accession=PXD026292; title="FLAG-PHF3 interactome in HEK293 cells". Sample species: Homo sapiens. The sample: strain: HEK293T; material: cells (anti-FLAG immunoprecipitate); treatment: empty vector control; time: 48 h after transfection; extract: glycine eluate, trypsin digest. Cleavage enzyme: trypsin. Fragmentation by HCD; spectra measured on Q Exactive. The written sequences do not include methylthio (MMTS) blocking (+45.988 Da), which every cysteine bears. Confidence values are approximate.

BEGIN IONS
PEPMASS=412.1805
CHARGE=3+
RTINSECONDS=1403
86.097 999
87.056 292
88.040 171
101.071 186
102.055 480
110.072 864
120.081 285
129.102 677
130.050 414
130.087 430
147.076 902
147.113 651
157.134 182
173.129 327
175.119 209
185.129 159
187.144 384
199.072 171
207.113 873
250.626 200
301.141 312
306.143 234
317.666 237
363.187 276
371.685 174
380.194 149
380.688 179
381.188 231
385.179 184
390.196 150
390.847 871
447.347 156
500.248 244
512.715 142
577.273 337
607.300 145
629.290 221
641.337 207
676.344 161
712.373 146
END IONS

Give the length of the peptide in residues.
10 residues long.

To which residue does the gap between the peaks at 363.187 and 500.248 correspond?
The spacing comes out at 137.061. That corresponds to histidine (H), residue mass 137.059.

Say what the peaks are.
- immonium L/I, 86.097
- immonium D, 88.040
- immonium E, 102.055
- immonium H, 110.072
- y1-H2O, 129.102
- y1-NH3, 130.087
- y1, 147.113
- y4++, 250.626
- y5-H2O++, 306.143
- y3, 363.187
- int LEH, 380.194
- parent-CH4SO+++, 390.847
- y4, 500.248
- y5, 629.290

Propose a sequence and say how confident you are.
M[Oxidation]EDTLEHTDK - confident, 99%

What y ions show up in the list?
y1, y3, y4 and y5.

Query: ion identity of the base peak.
m/z 86.097 represents immonium L/I, namely the immonium ion of leucine or isoleucine.

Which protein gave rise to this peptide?
A-kinase anchor protein 12 (AKAP12, Q02952), residues 1239 to 1248.

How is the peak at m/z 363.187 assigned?
Ion: y3. m/z: 363.187. Corresponds to the last 3 residues (TDK), charge 1+.